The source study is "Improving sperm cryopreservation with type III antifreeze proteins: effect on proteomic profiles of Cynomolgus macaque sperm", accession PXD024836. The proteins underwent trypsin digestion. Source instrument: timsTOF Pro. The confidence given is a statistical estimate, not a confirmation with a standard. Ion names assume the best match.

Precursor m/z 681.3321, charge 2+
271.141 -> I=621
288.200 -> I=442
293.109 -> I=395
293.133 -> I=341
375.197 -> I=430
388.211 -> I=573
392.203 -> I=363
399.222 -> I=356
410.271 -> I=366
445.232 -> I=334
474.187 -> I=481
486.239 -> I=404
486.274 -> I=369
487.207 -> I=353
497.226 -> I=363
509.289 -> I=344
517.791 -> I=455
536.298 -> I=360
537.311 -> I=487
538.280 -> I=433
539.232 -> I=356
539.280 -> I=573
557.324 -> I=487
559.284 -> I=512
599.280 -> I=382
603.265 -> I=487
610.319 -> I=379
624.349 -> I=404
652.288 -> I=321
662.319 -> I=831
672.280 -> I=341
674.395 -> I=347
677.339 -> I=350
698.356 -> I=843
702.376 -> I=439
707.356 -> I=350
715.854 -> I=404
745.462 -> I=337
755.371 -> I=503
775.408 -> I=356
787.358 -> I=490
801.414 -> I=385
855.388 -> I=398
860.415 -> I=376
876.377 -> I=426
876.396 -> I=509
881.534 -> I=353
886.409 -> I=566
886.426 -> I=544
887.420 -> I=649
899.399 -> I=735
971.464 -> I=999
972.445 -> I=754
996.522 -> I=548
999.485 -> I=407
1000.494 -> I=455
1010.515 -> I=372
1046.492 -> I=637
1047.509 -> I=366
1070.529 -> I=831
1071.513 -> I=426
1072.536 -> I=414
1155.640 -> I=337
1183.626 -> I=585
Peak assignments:
- 876.396: y7
- 1046.492: y9
- 486.274: b5
- 971.464: b9
- 486.239: b9(2+)
- 1070.529: b10
- 1183.626: b11
- 972.445: y8-NH3
Best match: ALMGLYHGQVLC(+57.02)
Confidence: possible